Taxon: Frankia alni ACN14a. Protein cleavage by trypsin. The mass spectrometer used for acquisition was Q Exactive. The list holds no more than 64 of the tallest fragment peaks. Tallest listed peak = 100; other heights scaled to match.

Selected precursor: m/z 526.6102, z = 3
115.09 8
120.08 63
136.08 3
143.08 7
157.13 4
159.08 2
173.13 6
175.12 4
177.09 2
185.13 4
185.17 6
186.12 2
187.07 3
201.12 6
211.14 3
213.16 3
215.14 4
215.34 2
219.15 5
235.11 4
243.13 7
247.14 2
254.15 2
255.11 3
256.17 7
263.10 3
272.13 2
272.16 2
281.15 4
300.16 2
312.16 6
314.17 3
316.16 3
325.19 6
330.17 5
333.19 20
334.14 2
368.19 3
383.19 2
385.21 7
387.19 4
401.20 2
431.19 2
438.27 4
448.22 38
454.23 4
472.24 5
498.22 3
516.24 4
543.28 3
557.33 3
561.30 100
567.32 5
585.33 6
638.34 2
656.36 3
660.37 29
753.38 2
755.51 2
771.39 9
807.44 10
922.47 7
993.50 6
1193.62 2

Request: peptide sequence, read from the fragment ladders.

For the precursor at m/z 526.6102 in charge state 3+, the neutral mass is 1576.809 Da.

y series, C-terminal residue first, counted from water plus a proton (19.018):
y2 177.09: +158.07 = possibly A + S, or G + T (order not shown)
y3 333.19: +156.10 = R
y4 448.22: +115.03 = D
y5 561.30: +113.08 = L/I
y6 660.37: +99.07 = V
y7 807.44: +147.07 = F
y8 922.47: +115.03 = D
y9 993.50: +71.03 = A
y11 1193.62: +200.12 = possibly L/I + S, or T + V (order not shown)
Mass difference, last y ion to MH+: 384.20 = a stretch of undetermined residues

b ions in order from the N-terminus, measured from a proton (1.007):
b2 143.08: +142.07 = maybe A + A
b3 256.17: +113.09 = L/I
b4 385.21: +129.04 = E
b5 472.24: +87.03 = S
b6 585.33: +113.09 = L/I
b7 656.36: +71.03 = A
b8 771.39: +115.03 = D

Result: (142.07 Da)LESLADFVLDR(158.07 Da), incomplete where a mass is shown. Leu and Ile weigh the same, so both are written L.

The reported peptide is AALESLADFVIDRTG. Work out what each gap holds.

Gap 142.07 -> AA (142.074)
Gap 158.07 -> TG (158.069)
Total: 1576.810 Da calculated, 1576.809 Da from the precursor.

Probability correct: 99%
Peak identities: y2 at 177.09, y3 at 333.19, y4 at 448.22, y5 at 561.30, y5²⁺ at 281.15, y6 at 660.37, y7 at 807.44, y8 at 922.47, y9 at 993.50, y11 at 1193.62, b2 at 143.08, b3 at 256.17, b4 at 385.21, b5 at 472.24, b6 at 585.33, b7 at 656.36, b8 at 771.39, y2-H2O at 159.08, y3-NH3 at 316.16, y4-NH3 at 431.19, y5-H2O at 543.28, b5-H2O at 454.23, b6-H2O at 567.32, b8-H2O at 753.38, a2 at 115.09, a6 at 557.33, AL-CO internal at 157.13, SL-CO internal at 173.13, AL internal at 185.13, VI-CO internal at 185.17, AD internal at 187.07, SL internal at 201.12, VI internal at 213.16, LE-CO internal at 215.14, FV-CO internal at 219.15, DF-CO internal at 235.11, LE internal at 243.13, FV internal at 247.14, DF internal at 263.10, LAD internal at 300.16, LES-H2O internal at 312.16, ALE internal at 314.17, LES internal at 330.17, ADF internal at 334.14, ALES internal at 401.20, imm(F) at 120.08